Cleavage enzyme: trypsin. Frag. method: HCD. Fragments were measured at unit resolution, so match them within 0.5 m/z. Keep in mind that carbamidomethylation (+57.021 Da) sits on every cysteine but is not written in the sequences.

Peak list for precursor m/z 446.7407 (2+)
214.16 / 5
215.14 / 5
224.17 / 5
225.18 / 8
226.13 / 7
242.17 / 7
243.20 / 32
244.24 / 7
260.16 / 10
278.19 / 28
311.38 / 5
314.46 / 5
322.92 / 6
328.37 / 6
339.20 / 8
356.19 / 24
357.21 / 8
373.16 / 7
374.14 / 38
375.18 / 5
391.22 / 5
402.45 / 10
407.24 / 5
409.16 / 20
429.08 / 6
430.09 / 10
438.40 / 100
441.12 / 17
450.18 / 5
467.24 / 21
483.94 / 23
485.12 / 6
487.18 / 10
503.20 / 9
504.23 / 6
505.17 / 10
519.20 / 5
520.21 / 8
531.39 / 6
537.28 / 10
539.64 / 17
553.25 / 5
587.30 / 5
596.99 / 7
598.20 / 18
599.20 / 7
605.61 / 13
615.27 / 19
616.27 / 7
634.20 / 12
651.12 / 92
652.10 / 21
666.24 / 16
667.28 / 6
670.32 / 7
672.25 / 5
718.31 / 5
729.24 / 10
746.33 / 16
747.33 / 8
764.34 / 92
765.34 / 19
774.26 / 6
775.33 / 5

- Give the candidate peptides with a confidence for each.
  KINQMMK
Confidence: 99%
Alternative assignments: none in contention

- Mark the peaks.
  a2 214.16; b2-18 224.17; b2-17 225.18; b2 242.17; y2 278.19; b3-17 339.20; b3 356.19; b3 isotope 357.21; b6^2 374.14; y3-18 391.22; y3 409.16; b4-17 467.24; y4-18 519.20; y4-17 520.21; y4 537.28; a5 587.30; b5-17 598.20; b5-17 isotope 599.20; b5 615.27; b5 isotope 616.27; y5-17 634.20; y5 651.12; y5 isotope 652.10; a6 718.31; b6-17 729.24; b6 746.33; y6 764.34; y6 isotope 765.34

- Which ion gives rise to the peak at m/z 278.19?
  m/z 278.19 is due to y2, that is, the last 2 residues (MK), charge 1+.

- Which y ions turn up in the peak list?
  y2, y3, y4, y5 and y6.

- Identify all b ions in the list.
  b2, b3, b5 and b6.